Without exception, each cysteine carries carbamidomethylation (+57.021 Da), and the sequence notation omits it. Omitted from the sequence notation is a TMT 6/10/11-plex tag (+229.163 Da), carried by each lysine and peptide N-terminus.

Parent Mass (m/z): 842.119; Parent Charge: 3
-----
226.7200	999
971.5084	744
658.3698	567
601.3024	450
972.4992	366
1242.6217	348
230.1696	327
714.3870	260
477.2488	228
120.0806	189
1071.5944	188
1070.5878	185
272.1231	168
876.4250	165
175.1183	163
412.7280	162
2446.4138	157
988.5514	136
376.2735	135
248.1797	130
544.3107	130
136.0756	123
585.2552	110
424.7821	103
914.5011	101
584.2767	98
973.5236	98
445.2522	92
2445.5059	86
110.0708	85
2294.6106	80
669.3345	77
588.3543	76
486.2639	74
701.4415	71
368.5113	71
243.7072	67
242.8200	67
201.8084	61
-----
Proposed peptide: TNVNPSEVGDIVVGTVLGPGSQR, high
Modified residues: only the fixed ones | Molecular formula: C105[13C]4H183N30[15N]O37 | Monoisotopic mass: 2523.3496 Da | Share of listed intensity explained: 50% | Backbone bonds with an ion: 9 of 22 | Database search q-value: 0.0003 | Protein's organism: Arabidopsis thaliana | Order not shown by the fragments: T1-N2, V3-N4, P5-E7, V8-D10, I11-V13, T15-V16, G18-Q22
Labelled peaks: 175.1183: y1, 601.3024: y6, 714.3870: y7, 914.5011: y9, 486.2639: y10 2+, 445.2522: b2, 658.3698: b4, 971.5084: b7, 1242.6217: b10, 584.2767: y6-NH3, 272.1231: internal VGD, 585.2552: internal PSEVGD, 230.1696: whole tag, 972.4992: b7 isotope

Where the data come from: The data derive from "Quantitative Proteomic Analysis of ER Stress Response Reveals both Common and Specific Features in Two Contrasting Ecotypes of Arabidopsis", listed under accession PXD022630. Sampled organism(s): Arabidopsis thaliana. Experimental condition: material: whole seedlings. The peptides result from digestion with trypsin. Data were collected with HCD fragmentation on Q Exactive.